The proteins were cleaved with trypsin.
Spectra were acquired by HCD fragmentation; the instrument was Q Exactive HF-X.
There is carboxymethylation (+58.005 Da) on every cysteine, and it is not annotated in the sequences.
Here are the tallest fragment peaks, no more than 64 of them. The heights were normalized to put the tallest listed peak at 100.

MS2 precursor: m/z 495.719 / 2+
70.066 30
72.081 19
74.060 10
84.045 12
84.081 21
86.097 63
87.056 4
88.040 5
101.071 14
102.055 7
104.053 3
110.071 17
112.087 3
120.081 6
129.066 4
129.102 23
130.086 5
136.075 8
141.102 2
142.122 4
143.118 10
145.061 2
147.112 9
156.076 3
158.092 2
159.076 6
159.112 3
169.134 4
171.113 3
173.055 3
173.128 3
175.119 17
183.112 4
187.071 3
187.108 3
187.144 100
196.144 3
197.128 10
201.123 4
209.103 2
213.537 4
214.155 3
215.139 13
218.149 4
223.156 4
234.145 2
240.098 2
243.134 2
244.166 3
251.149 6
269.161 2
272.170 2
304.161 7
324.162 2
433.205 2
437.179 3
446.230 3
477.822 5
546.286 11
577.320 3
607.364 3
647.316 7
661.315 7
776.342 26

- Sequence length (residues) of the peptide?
  9 residues long.

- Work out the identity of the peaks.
  175.12,y1
437.18,y3
647.32,y5
324.16,y5^2
173.06,b2
158.09,y1-NH3
88.04,a1
145.06,a2
70.07,Imm-P
74.06,Imm-T
86.10,Imm-L/I
87.06,Imm-N
112.09,Imm-R-NH3

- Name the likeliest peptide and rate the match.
  DGGNPLCTR - 95%

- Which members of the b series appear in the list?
  b2.

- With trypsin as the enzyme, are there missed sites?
  Count: 0.

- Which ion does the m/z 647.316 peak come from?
  mz=647.316; ion=y5; description=the last 5 residues (PLCTR), charge 1+

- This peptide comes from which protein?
  Vacuolar protein sorting-associated protein 11 homolog (Vps11, Q91W86, Mus musculus), residues 122 to 130; it is shared, with other genes numbering 1.